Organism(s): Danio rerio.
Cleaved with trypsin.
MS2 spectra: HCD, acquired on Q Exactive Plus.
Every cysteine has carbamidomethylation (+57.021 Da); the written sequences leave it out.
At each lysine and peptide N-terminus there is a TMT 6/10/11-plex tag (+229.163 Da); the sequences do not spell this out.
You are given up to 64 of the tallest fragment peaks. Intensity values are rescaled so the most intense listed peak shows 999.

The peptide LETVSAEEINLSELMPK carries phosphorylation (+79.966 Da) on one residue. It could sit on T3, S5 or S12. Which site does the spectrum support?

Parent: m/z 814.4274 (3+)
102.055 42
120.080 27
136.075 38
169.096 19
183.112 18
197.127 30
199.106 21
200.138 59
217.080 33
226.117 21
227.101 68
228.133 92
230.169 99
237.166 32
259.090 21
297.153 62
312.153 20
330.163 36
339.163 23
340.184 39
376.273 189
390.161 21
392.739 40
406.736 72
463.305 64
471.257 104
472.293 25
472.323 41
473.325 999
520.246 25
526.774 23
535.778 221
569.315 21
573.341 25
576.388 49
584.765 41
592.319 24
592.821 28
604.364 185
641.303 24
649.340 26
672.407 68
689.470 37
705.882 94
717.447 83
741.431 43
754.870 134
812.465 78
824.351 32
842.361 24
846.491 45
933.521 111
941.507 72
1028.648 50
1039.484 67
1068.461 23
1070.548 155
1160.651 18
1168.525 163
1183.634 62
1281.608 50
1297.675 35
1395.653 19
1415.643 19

S5 is the site: LETVS[Phospho]AEEINLSELMPK. The ions b3 at 573.341 and b4 at 672.407 fit S5 and not T3. It is S5, and not S12, that fits y6 at 933.521, b7 at 1039.484 and b8 at 1168.525.

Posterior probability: 0.99
Marked peaks:
102.055: imm E
200.138: int. IN-CO
217.080: int. SE
228.133: int. IN
230.169: intact tag
237.166: y2++
259.090: int. EE
312.153: int. ETV-H2O
330.163: int. ETV
376.273: y1
472.293: b2
473.325: y2
573.341: b3
604.364: y3
672.407: b4
717.447: y4
741.431: b5-H3PO4
812.465: b6-H3PO4
846.491: y5
933.521: y6
941.507: b7-H3PO4
1039.484: b7
1070.548: b8-H3PO4
1160.651: y8
1168.525: b8
1183.634: b9-H3PO4
1281.608: b9
1297.675: b10-H3PO4
1395.653: b10